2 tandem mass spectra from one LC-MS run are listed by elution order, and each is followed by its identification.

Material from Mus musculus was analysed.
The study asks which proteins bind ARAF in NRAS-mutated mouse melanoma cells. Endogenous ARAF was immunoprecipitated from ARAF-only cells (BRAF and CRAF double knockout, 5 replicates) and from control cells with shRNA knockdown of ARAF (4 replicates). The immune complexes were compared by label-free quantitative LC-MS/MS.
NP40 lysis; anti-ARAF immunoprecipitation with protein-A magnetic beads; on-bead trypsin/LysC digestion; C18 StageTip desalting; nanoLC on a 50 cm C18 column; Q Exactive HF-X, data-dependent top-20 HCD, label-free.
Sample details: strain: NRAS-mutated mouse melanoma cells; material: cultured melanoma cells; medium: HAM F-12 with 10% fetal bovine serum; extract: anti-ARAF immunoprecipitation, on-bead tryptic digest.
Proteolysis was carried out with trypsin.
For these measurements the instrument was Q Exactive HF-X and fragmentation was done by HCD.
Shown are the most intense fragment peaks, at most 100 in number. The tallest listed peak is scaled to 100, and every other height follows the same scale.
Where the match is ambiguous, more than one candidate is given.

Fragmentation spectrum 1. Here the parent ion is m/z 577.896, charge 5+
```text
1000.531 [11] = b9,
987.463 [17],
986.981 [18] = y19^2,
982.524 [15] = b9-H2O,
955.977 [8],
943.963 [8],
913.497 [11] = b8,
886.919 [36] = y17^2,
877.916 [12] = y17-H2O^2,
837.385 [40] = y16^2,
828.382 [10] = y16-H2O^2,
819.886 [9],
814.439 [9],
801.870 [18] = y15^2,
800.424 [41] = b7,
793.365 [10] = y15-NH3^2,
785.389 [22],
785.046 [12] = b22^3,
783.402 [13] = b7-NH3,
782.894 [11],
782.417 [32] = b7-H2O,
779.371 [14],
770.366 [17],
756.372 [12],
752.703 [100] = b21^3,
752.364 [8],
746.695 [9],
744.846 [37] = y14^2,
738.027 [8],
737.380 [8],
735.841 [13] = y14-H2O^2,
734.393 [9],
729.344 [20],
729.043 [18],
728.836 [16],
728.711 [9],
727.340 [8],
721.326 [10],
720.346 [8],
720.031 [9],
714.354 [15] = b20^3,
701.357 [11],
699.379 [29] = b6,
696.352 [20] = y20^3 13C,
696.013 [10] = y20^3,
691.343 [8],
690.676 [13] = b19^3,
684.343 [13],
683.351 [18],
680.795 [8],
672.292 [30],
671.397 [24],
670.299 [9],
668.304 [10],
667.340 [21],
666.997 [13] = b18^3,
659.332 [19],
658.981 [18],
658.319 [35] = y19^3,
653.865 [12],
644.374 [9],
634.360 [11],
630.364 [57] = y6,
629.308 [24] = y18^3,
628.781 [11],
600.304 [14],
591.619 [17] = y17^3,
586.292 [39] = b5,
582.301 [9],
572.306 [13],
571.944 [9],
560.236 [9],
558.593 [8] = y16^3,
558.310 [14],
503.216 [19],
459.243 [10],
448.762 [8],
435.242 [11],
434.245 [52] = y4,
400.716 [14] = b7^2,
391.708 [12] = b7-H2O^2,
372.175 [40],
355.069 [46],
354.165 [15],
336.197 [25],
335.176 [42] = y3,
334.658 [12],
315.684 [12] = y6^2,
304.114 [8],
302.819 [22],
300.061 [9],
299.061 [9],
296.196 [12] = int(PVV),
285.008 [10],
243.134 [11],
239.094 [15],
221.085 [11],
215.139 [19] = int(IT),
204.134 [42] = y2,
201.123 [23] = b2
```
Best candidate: VTDRNITLSLVANPSHLEAADPVVMGK with a calcium ion in place of two protons (+37.947 Da); the site is not settled
Chance of being right: 0.90
Other possibilities: none close

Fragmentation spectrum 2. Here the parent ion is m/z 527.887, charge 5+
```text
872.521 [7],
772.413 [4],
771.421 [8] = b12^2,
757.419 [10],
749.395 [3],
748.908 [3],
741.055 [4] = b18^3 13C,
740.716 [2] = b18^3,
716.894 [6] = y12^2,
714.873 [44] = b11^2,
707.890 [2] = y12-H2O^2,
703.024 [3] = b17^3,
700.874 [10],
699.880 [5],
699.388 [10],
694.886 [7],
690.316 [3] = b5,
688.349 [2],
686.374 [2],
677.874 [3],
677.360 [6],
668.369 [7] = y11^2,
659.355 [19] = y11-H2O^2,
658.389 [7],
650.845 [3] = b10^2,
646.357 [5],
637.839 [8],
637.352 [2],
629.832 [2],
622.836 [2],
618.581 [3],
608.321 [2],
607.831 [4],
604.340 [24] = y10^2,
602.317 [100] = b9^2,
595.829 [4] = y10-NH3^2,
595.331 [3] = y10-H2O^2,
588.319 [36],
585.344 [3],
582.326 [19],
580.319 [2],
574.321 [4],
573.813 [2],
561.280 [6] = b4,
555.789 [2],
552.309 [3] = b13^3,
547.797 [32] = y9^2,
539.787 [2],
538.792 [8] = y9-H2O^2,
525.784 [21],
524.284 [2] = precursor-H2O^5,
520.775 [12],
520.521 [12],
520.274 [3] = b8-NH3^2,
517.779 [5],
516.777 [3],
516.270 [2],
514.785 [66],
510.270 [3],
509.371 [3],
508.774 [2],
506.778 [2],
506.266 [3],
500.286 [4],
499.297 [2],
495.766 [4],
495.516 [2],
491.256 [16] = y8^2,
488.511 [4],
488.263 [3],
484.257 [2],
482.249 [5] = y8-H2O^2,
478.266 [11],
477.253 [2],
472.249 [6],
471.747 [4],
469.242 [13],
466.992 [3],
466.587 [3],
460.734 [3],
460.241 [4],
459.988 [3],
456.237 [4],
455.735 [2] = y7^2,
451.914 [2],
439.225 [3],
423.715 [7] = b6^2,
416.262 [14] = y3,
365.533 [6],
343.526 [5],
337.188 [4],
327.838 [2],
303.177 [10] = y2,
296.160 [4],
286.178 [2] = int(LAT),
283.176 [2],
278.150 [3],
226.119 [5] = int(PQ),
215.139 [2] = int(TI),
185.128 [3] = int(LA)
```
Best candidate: FQREERPLFPQILATIELLQR with a calcium ion in place of two protons (+37.947 Da); the site is not settled
Chance of being right: 0.90
Other possibilities: none close